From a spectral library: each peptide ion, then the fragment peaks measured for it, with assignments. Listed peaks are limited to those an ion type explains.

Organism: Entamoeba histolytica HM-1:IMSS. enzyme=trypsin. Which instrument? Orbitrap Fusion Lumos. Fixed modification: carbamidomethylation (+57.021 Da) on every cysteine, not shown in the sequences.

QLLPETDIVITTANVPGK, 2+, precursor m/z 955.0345
197.128 20 internal-VP
199.108 10 internal-PE-CO
204.134 11 y2
214.155 63 a2
224.139 20 b2-H2O
225.123 13 b2-NH3
227.103 23 internal-PE
242.150 97 b2
283.177 5 y3-H2O
301.187 100 y3
328.150 13 internal-PET
337.223 19 b3-H2O
338.207 15 b3-NH3
355.234 81 b3
400.255 8 y4
429.235 4 internal-TDIV
443.177 39 internal-PETD
514.298 8 y5
556.261 27 internal-PETDI
585.335 8 y6
655.329 29 internal-PETDIV
686.383 12 y7
777.922 11 y15++
787.430 30 y8
834.466 5 y16++
900.514 31 y9
946.030 7 parent-H2O++
991.548 4 b9-H2O
999.582 27 y10
1112.667 10 y11
1227.692 11 y12
1328.741 16 y13
1457.784 6 y14
1491.807 5 b14-H2O
1537.819 7 y15-NH3
1554.836 86 y15
1590.873 6 b15-H2O
1667.922 7 y16
Chance of being right: 99%

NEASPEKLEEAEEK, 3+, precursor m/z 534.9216
216.098 66 a2
226.082 29 b2-H2O
244.093 55 b2
258.145 33 y2-H2O
276.155 38 y2
298.104 14 b3-NH3
315.131 11 b3
355.198 17 internal-PEK
476.236 25 y4
488.253 19 y8++
601.300 100 y10++
605.277 24 y5
644.817 54 y11++
671.329 12 y12-H2O++
680.333 16 y12++
734.319 42 y6
744.857 13 y13++
847.403 40 y7
975.497 30 y8
1104.540 14 y9
1201.595 20 y10
Chance of being right: 99%

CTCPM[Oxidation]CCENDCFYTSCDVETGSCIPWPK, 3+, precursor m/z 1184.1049
244.093 6 internal-EN
244.166 100 y2
248.070 5 internal-SC
256.145 11 internal-PW-CO
262.085 5 b2
265.119 5 internal-YT
276.065 12 internal-DC
284.139 18 internal-PW
363.097 14 internal-SCD
375.133 33 internal-CDV
404.105 13 b3-H2O
405.129 7 internal-CPM[Oxidation]
422.116 20 b3
430.245 9 y3
464.146 12 internal-TSCD
527.298 90 y4
565.157 4 internal-CPM[Oxidation]C
640.383 10 y5
666.203 18 b5
694.197 7 internal-PM[Oxidation]CCE
800.415 6 y6
808.242 8 internal-PM[Oxidation]CCEN
826.238 11 b6
887.442 9 y7
944.465 29 y8
986.261 8 b7
1045.512 33 y9
1115.304 8 b8
1174.557 39 y10
1229.356 5 b9
1273.626 11 y11
1344.376 8 b10
1388.655 13 y12
1504.412 7 b11
1548.693 10 y13
1635.713 14 y14
1736.769 13 y15
1814.537 5 b13
1899.818 5 y16
Chance of being right: 99%